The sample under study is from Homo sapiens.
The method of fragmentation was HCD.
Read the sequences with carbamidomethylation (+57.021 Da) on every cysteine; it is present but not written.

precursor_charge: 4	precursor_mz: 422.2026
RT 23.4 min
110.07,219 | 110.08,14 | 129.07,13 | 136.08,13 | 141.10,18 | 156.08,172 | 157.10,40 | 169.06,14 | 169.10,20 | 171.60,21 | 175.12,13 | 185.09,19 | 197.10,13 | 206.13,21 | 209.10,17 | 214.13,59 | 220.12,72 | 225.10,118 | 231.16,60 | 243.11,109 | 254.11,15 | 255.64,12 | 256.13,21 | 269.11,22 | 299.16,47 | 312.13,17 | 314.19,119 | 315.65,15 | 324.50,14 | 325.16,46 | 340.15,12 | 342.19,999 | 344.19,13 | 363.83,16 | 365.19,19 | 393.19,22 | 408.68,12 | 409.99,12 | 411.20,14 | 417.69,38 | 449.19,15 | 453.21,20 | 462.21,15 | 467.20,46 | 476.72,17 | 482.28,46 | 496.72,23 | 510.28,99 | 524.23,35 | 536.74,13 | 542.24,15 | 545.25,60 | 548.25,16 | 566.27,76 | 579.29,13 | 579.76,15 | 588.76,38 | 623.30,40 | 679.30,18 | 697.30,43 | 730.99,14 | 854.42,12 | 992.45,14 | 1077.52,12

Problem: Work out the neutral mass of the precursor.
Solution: By the relation M = (m/z − 1.00728) × 4, M is 1684.781 Da.

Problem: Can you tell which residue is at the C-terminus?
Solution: The residue is histidine (H).

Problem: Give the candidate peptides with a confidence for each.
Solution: RGQPASPSAHMVSHSH
Assignment confidence: confident, 99%

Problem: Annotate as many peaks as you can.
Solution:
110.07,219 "imm. H" | 110.08,14 "none" | 129.07,13 "none" | 136.08,13 "none" | 141.10,18 "internal PA-28" | 156.08,172 "y1" | 157.10,40 "internal SP-28" | 169.06,14 "none" | 169.10,20 "internal PA" | 171.60,21 "b3(2+)" | 175.12,13 "none" | 185.09,19 "internal SP" | 197.10,13 "b2-17" | 206.13,21 "none" | 209.10,17 "internal AH" | 214.13,59 "b2" | 220.12,72 "b4(2+)" | 225.10,118 "y2-18" | 231.16,60 "none" | 243.11,109 "y2" | 254.11,15 "none" | 255.64,12 "b5(2+)" | 256.13,21 "internal PAS" | 269.11,22 "internal HM" | 299.16,47 "b6(2+)" | 312.13,17 "internal SHS" | 314.19,119 "a3" | 315.65,15 "none" | 324.50,14 "none" | 325.16,46 "b3-17" | 340.15,12 "internal AHM" | 342.19,999 "b3" | 344.19,13 "none" | 363.83,16 "y10(3+)" | 365.19,19 "none" | 393.19,22 "internal PSAH" | 408.68,12 "y7-18(2+)" | 409.99,12 "none" | 411.20,14 "internal VSHS" | 417.69,38 "y7(2+)" | 449.19,15 "y4-18" | 453.21,20 "y8(2+)" | 462.21,15 "none" | 467.20,46 "y4" | 476.72,17 "none" | 482.28,46 "a5" | 496.72,23 "y9(2+)" | 510.28,99 "b5" | 524.23,35 "internal PSAHM" | 536.74,13 "none" | 542.24,15 "none" | 545.25,60 "y10(2+)" | 548.25,16 "y5-18" | 566.27,76 "y5" | 579.29,13 "none" | 579.76,15 "y11-18(2+)" | 588.76,38 "y11(2+)" | 623.30,40 "internal PSAHMV" | 679.30,18 "y6-18" | 697.30,43 "y6" | 730.99,14 "none" | 854.42,12 "none" | 992.45,14 "none" | 1077.52,12 "none"

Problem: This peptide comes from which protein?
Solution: Transcription cofactor vestigial-like protein 4 (VGLL4, Q14135), residues 269 to 284.

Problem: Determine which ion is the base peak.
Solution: m/z 342.19 is due to b3, that is, the first 3 residues (RGQ), charge 1+.

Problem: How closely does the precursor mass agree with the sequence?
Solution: The theoretical value, m/z 422.2036, yields a relative error of -2.3 ppm.